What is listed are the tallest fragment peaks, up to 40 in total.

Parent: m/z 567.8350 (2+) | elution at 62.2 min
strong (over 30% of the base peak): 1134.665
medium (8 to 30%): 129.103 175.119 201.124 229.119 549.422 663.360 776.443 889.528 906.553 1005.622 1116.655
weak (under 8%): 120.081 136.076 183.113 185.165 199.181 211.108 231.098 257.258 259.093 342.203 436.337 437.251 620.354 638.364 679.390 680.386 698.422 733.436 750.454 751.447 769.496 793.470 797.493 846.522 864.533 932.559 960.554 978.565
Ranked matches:
- EVLISRVYR (prob. 0.99)
Chemical formula: C51H87N15O14; Monoisotopic mass: 1133.6557 Da; Mass error: -0.2 ppm; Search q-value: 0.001; Protein match: AP-2 complex subunit mu (AP2M1, Q96CW1); Organism: Homo sapiens; Neutral mass: 1133.655 Da
Assigned peaks: 175.119 (y1); 437.251 (y3); 680.386 (y5); 793.470 (y6); 906.553 (y7); 1005.622 (y8); 229.119 (b2); 342.203 (b3); 698.422 (b6); 797.493 (b7); 960.554 (b8); 663.360 (y5-NH3); 776.443 (y6-NH3); 889.528 (y7-NH3); 211.108 (b2-H2O); 201.124 (a2); 769.496 (a7); 932.559 (a8); 1134.665 (p); 136.076 (immonium Y)

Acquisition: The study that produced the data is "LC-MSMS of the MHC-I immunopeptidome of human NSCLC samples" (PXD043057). Organism(s): Homo sapiens. Proteogenomic study of the MHC class I immunopeptidome of primary non-small cell lung cancer tumors, using sample-specific RNA-seq databases to identify MHC I-associated peptides and classify them as mutated or unmutated tumor antigens. All runs are tumor samples from individual patients, some injected twice, with no treatment or control groups. Sample conditions: material: lung tumor tissue; clinical group: non-small cell lung carcinoma; extract: MHC class I immunoprecipitation (W6/32), eluted peptides. The analysis was done without digesting the sample with a protease. Which instrument? orbitrap.